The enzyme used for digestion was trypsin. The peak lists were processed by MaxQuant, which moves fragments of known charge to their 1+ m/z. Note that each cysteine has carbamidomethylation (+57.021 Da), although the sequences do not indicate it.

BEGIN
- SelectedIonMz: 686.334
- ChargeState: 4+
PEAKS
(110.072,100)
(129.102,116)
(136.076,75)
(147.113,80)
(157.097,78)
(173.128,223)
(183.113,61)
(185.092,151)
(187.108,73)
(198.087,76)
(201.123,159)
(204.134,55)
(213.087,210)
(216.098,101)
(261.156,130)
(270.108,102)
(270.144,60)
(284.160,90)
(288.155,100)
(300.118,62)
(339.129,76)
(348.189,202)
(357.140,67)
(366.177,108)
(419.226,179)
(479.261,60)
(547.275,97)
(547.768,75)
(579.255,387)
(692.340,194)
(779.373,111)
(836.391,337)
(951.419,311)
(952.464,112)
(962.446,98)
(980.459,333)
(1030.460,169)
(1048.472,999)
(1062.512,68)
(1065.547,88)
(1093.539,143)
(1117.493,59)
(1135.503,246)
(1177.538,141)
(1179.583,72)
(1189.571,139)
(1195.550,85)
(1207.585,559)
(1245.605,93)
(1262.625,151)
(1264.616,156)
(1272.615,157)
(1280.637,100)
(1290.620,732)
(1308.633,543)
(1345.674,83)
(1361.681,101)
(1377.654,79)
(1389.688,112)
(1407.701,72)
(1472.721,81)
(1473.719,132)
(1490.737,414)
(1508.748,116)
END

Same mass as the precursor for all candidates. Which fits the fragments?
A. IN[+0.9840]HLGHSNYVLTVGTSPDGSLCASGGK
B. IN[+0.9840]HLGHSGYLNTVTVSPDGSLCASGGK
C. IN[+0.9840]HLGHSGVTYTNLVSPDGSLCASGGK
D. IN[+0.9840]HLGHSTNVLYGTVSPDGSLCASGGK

Answer: B

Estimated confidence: 95%
Identified fragments:
  147.113 y(1)
  204.134 y(2)
  261.156 y(3)
  348.189 y(4)
  419.226 y(5)
  579.255 y(6)
  692.340 y(7)
  779.373 y(8)
  836.391 y(9)
  951.419 y(10)
  1048.472 y(11)
  1135.503 y(12)
  366.177 b(3)
  479.261 b(4)
  980.459 b(9)
  1093.539 b(10)
  547.275 b(10)^2
  1207.585 b(11)
  1308.633 b(12)
  1407.701 b(13)
  1508.748 b(14)
  129.102 y(1)-H2O
  187.108 y(2)-NH3
  1030.460 y(11)-H2O
  1117.493 y(12)-H2O
  962.446 b(9)-H2O
  1189.571 b(11)-H2O
  1290.620 b(12)-H2O
  1389.688 b(13)-H2O
  1490.737 b(14)-H2O
  201.123 a(2)
  952.464 a(9)
  1065.547 a(10)
  1179.583 a(11)
  1280.637 a(12)
  157.097 int. SP-CO
  185.092 int. SP
  198.087 int. NT-H2O
  213.087 int. PD
  216.098 int. NT
  270.108 int. PDG
  270.144 int. TVS-H2O
  284.160 int. VSP
  288.155 int. TVS
  300.118 int. SPD
  357.140 int. SPDG
  110.072 imm(H)
  136.076 imm(Y)